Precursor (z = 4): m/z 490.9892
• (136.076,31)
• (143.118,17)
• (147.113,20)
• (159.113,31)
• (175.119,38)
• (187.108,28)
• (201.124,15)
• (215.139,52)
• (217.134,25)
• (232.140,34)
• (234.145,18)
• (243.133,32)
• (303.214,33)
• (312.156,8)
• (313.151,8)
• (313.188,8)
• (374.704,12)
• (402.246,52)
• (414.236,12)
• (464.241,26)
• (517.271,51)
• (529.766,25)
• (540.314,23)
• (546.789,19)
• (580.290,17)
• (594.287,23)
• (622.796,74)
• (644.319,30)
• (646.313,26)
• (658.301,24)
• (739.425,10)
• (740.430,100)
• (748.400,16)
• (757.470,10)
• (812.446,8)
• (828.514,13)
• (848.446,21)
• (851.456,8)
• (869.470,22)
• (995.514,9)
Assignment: RTGRPEVMMEGAEDGLGR
Est. probability: 99%
Alternative assignments: nothing close
PTMs: none
Share of listed intensity explained: 34%
Backbone bonds with an ion: 9 of 17
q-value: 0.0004
Fragment annotation: 622.80 -> b11++; 402.25 -> y4; 517.27 -> y5; 175.12 -> y1; 232.14 -> y2; 646.31 -> y6; 464.24 -> b8++; 529.77 -> b9++; 594.29 -> b10++

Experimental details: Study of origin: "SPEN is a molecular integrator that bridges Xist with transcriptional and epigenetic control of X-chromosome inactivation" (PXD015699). Material from Mus musculus was analysed. Sample details: material: nuclear extract; extract: GFP-trap immunoprecipitate. Cleavage enzyme: trypsin. MS2 spectra: HCD, acquired on Q Exactive HF-X.